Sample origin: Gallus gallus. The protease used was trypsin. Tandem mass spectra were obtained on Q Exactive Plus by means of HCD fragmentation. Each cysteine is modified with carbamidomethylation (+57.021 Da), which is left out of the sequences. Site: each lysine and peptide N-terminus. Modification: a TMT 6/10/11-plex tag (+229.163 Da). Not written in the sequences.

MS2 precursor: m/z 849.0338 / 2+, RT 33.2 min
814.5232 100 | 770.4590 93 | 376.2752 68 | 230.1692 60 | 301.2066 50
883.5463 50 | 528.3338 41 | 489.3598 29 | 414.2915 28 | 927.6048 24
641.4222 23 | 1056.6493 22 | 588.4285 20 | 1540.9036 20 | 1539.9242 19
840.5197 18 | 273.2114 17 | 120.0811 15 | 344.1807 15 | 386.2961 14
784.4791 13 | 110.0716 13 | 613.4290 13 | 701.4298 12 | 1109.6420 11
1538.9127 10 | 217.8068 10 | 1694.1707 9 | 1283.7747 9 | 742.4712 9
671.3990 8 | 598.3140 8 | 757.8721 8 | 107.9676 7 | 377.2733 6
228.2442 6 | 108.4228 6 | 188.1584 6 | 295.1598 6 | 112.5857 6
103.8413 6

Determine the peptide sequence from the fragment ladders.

The neutral mass is 1696.053 Da for the 2+ precursor at m/z 849.0338.

y-ion ladder, read starting at the C-terminus, from H2O plus a proton (19.018):
y1 376.2752: +357.2574 = K(+229.16)
y2 489.3598: +113.0846 = L/I
y3 588.4285: +99.0687 = V
y5 814.5232: +226.0947 = possibly E + P (order not shown)
y6 927.6048: +113.0816 = L/I
y7 1056.6493: +129.0445 = E
y9 1283.7747: +227.1254 = possibly A + R, or L/I + N, or Q + V (order not shown)
The gap from the last y ion to the whole peptide (MH+) is 413.29, which corresponds to possibly A + L/I, after taking off the terminal +229.16 (order not shown)

b series, N-terminal end first, starting from the mass of a proton (1.007):
b1 301.2066: +300.1993 = A with the terminal +229.16
b2 414.2915: +113.0849 = L/I
b3 528.3338: +114.0423 = N
b4 641.4222: +113.0884 = L/I
b5 770.4590: +129.0368 = E
b6 883.5463: +113.0873 = L/I
b8 1109.6420: +226.0957 = possibly E + P (order not shown)
Difference between MH+ less water and the last b ion: 569.41 = unidentified residues

Putting the steps together: ALNLEL<226.0957>VLK. This is not a full sequence. Leu and Ile weigh the same, so both are written L.

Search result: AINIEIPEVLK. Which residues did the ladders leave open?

Gap 226.0957 -> PE (226.095)
The peptide's calculated mass is 1696.054 Da.

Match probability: 99%
Annotation: 376.28 y1 | 489.36 y2 | 588.43 y3 | 814.52 y5 | 927.60 y6 | 1056.65 y7 | 1283.77 y9 | 301.21 b1 | 414.29 b2 | 528.33 b3 | 641.42 b4 | 770.46 b5 | 883.55 b6 | 1109.64 b8 | 273.21 a1 | 386.30 a2 | 840.52 precursor-NH3 2+ | 230.17 intact tag